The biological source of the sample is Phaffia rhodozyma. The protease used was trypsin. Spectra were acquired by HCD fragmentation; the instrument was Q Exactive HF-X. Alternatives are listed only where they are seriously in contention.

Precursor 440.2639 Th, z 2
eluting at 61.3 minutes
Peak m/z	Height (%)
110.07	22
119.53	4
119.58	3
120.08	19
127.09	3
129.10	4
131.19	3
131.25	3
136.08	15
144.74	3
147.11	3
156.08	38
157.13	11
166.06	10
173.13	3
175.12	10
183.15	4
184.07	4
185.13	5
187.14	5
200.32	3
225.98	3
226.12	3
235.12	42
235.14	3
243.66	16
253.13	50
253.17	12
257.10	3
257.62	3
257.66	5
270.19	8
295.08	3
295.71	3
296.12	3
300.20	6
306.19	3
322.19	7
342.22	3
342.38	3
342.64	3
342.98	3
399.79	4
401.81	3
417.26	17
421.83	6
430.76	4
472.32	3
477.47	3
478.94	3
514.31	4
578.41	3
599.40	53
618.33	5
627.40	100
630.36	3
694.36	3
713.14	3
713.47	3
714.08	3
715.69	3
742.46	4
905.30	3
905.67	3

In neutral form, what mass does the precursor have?
878.513 Da, found by subtracting 1.00728 from the m/z and multiplying the difference by 2.

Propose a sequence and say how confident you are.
{"LRFPLPH": "probable"}

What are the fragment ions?
- b5, 627.40
- a5, 599.40
- y2, 253.13
- y2-H2O, 235.12
- y1, 156.08
- imm(H), 110.07
- imm(F), 120.08
- b3, 417.26
- b2-NH3, 253.17
- b2, 270.19
- b4²⁺, 257.66
- b4, 514.31

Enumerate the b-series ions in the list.
b2, b3, b4 and b5.

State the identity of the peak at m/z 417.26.
Ion b3 is the peak at m/z 417.26: the first 3 residues (LRF), charge 1+.

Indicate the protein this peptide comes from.
60s ribosomal protein l20 (A0A0F7SYB0), residues 188 to 194.